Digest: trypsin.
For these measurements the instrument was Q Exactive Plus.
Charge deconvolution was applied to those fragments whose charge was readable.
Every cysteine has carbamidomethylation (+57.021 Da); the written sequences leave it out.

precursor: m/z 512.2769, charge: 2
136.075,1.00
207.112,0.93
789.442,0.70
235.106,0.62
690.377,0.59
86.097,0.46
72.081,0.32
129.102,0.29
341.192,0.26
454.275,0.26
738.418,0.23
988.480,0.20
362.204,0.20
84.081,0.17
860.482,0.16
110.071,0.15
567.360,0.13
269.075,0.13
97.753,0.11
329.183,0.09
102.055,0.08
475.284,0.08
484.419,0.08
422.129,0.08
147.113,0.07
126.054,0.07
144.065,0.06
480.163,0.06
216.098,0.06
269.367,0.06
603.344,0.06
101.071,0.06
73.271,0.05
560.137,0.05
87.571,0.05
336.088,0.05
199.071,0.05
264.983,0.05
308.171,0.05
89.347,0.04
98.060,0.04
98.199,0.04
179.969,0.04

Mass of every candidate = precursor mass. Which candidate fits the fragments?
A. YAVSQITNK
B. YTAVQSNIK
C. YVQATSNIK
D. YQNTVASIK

YAVSQITNK, labeled A. Matched ions (b and y): 8 for A, 2 for B, 2 for C and 2 for D.

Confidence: confident, 99%
Labelled peaks: 136.075 immonium Y, 207.112 a2, 789.442 y7, 235.106 b2, 690.377 y6, 86.097 immonium L/I, 72.081 immonium V, 129.102 y1-H2O, 362.204 y3, 84.081 immonium K-NH3, 860.482 y8, 329.183 int SQI, 475.284 y4, 147.113 y1, 216.098 int SQ, 603.344 y5, 101.071 immonium Q